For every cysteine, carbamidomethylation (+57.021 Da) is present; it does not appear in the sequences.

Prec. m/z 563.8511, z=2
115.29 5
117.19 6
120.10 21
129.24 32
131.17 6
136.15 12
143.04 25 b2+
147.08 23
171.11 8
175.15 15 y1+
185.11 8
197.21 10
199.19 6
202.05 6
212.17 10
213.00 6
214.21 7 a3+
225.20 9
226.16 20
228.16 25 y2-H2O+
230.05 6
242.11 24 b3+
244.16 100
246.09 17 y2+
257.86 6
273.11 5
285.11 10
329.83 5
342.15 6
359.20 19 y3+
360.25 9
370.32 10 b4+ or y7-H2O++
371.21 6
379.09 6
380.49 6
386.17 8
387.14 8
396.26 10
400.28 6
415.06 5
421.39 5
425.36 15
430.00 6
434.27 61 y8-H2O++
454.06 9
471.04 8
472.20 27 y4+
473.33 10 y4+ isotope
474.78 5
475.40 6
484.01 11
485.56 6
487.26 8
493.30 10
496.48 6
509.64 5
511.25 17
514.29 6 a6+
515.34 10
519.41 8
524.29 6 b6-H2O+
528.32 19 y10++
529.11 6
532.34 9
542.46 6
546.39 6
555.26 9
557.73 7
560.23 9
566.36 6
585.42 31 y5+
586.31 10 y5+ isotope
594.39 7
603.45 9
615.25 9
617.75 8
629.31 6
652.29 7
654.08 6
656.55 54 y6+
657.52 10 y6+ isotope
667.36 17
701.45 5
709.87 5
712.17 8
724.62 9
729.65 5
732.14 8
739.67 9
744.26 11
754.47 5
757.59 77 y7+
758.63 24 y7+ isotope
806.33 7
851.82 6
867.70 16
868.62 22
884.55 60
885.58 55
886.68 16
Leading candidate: AAVQTAILLAR (confidence 99%)
Mods: none; Formula: C50H91N15O14; Calculated mass: 1125.6870 Da; Error: +0.6 ppm; Intensity explained: 35%

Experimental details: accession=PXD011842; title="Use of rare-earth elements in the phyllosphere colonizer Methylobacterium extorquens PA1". In terms of species, the sample is from Methylorubrum extorquens PA1. Experimental condition: strain: PA1; material: bacterial cells. Proteolysis: trypsin. Fragmentation: HCD; instrument: Orbitrap Fusion. Fragment m/z values are accurate only to about 0.5.